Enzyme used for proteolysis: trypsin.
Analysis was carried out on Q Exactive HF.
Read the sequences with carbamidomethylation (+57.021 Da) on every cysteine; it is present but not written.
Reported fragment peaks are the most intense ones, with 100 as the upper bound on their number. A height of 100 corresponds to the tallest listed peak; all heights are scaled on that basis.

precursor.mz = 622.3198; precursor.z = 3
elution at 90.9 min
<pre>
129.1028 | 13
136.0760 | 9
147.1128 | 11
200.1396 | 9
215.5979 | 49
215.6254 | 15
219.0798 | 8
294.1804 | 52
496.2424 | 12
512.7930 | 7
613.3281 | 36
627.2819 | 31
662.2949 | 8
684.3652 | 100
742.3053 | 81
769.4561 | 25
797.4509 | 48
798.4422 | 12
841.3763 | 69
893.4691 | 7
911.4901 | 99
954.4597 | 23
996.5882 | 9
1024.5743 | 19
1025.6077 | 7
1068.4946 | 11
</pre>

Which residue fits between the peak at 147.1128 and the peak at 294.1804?
That is a gap of 147.0676, so it matches phenylalanine (F) (residue mass 147.0684).

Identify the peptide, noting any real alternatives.
ERVVEALNLVDMSDFK - confident, 99%

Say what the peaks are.
684.3652 is b6 | 911.4901 is b8 | 742.3053 is y6 | 841.3763 is y7 | 294.1804 is y2 | 797.4509 is b7 | 613.3281 is b5 | 627.2819 is y5 | 769.4561 is a7 | 954.4597 is y8 | 1024.5743 is b9 | 129.1028 is y1-18 | 496.2424 is y4 | 147.1128 is y1 | 1068.4946 is y9 | 996.5882 is a9 | 219.0798 is internal MS | 512.7930 is b9^2

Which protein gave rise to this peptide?
Energy-coupling factor transporter ATP-binding protein EcfA1 (ecfA1, Q8DRR9), residues 120 to 135.

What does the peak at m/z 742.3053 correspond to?
What appears at m/z 742.3053 is y6, namely the last 6 residues (DMSDFK), charge 1+.